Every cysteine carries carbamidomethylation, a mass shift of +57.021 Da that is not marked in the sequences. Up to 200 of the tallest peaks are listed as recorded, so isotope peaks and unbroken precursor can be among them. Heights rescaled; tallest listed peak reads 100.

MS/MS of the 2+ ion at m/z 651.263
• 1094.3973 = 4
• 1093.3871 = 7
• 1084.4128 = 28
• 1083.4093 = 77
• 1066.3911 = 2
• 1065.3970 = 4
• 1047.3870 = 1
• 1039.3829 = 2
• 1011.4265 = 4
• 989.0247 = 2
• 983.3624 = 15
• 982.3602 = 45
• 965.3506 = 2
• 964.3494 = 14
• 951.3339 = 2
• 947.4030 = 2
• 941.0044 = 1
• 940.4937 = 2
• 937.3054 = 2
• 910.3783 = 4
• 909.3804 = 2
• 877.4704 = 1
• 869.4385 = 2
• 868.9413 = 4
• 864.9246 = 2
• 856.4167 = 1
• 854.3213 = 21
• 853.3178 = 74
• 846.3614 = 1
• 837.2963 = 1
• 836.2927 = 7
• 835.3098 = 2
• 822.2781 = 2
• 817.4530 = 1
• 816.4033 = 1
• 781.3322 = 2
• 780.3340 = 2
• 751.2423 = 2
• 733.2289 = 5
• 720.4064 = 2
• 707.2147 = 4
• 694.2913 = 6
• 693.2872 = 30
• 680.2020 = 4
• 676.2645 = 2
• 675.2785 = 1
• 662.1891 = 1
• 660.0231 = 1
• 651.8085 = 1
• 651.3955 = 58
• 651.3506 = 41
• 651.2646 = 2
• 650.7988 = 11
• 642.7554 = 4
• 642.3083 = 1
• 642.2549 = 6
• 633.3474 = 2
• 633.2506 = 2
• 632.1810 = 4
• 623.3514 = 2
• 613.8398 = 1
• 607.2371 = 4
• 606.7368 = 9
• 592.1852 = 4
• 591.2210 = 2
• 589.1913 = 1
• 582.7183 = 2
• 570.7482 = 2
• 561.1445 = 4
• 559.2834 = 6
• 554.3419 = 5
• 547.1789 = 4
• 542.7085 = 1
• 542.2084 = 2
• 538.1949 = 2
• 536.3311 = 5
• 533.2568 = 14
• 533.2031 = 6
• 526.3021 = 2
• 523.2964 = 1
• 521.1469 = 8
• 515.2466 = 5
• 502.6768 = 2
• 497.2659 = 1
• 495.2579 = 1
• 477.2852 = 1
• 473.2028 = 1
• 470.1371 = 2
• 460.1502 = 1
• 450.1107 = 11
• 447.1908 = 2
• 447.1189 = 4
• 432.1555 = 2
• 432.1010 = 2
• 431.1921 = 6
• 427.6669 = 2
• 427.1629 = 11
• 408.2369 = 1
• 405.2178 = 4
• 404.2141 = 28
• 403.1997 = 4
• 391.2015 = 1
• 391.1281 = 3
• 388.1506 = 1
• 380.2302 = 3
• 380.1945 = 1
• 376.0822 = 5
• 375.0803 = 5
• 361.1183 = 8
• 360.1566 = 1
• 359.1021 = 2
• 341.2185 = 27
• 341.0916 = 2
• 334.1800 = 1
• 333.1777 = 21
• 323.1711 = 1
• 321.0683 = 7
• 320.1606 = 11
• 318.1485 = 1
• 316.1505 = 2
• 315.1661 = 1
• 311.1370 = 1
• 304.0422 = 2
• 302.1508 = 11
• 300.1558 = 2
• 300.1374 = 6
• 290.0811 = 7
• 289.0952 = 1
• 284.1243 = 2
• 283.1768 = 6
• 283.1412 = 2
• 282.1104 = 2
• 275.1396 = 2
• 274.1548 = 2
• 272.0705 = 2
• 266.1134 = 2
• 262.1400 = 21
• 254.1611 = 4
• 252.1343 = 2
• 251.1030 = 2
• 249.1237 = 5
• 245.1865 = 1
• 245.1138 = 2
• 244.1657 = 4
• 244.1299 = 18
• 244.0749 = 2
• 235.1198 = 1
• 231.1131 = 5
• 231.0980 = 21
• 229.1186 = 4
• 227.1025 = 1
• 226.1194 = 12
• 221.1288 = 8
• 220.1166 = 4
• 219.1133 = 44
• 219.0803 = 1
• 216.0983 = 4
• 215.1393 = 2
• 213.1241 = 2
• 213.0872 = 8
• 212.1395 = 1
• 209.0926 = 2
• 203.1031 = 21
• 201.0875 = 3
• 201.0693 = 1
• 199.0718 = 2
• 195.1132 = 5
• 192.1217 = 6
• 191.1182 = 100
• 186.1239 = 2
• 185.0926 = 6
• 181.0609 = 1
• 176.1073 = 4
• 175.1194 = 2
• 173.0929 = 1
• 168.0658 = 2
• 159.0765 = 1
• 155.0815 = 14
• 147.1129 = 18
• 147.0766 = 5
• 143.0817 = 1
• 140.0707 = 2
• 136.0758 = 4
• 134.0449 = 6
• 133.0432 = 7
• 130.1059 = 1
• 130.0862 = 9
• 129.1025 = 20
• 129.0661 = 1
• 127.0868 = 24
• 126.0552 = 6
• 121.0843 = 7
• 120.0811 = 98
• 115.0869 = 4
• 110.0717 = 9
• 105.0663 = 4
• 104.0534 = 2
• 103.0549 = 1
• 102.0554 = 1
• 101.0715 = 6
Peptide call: AFTECCQ(deam)AADK, probability 0.99
PTMs: deamidation on Q7; Theoretical neutral mass: 1300.5064 Da; Bonds covered: 9 of 10; Source protein: Albumin (ALB, P02768); Organism: Homo sapiens; Precursor neutral mass: 1300.511 Da; Order taken from the database: A1-F2
Peak annotations: 102.0554 = E immonium, 115.0869 = internal AA-CO, 120.0811 = F immonium, 121.0843 = F immonium iso1, 129.1025 = y1-H2O, 130.0862 = y1-NH3, 130.1059 = y1-H2O iso1, 133.0432 = C(cam) immonium, 143.0817 = internal AA, 147.1129 = y1, 173.0929 = internal Q(deam)A-CO, 191.1182 = a2, 192.1217 = a2 iso1, 201.0875 = internal Q(deam)A, 203.1031 = internal TE-CO, 213.0872 = internal TE-H2O, 219.1133 = b2, 220.1166 = b2 iso1, 221.1288 = internal FT-CO, 231.0980 = internal TE, 231.1131 = internal FT-H2O, 244.1299 = y2-H2O, 245.1138 = y2-NH3, 249.1237 = internal FT, 262.1400 = y2, 272.0705 = internal EC-H2O, 290.0811 = internal EC, 302.1508 = b3-H2O, 315.1661 = y3-H2O, 316.1505 = y3-NH3, 320.1606 = b3, 321.0683 = internal CC, 333.1777 = y3, 334.1800 = y3 iso1, 361.1183 = internal CQ(deam)A, 391.1281 = internal TEC, 404.2141 = y4, 405.2178 = y4 iso1, 427.1629 = y7^2, 427.6669 = y7^2 iso1, 431.1921 = b4-H2O, 432.1010 = internal ECC-H2O, 432.1555 = internal CQ(deam)AA, 450.1107 = internal ECC, 515.2466 = y5-H2O, 521.1469 = internal CCQ(deam)A, 533.2031 = y9-H2O^2, 533.2568 = y5, 538.1949 = internal FTEC, 542.2084 = y9^2, 542.7085 = y9^2 iso1, 591.2210 = b5-H2O, 606.7368 = y10-H2O^2, 607.2371 = y10-H2O^2 iso1, 642.2549 = precursor-H2O^2, 642.7554 = precursor-H2O^2 iso1, 651.2646 = precursor^2, 675.2785 = y6-H2O, 676.2645 = y6-NH3, 693.2872 = y6, 694.2913 = y6 iso1, 835.3098 = y7-H2O, 836.2927 = y7-NH3, 837.2963 = y7-NH3 iso1, 853.3178 = y7, 854.3213 = y7 iso1, 951.3339 = b8-H2O, 964.3494 = y8-H2O, 965.3506 = y8-H2O iso1, 982.3602 = y8, 983.3624 = y8 iso1, 1065.3970 = y9-H2O, 1066.3911 = y9-H2O iso1, 1083.4093 = y9, 1084.4128 = y9 iso1

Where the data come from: The sample analysed here came from Homo sapiens. Recorded for this sample: material: stimulated saliva; extract: LysC and trypsin digest; method: nano-LC C18 reversed phase, Q Exactive HF, top12 DDA HCD. Fragmentation was carried out by HCD.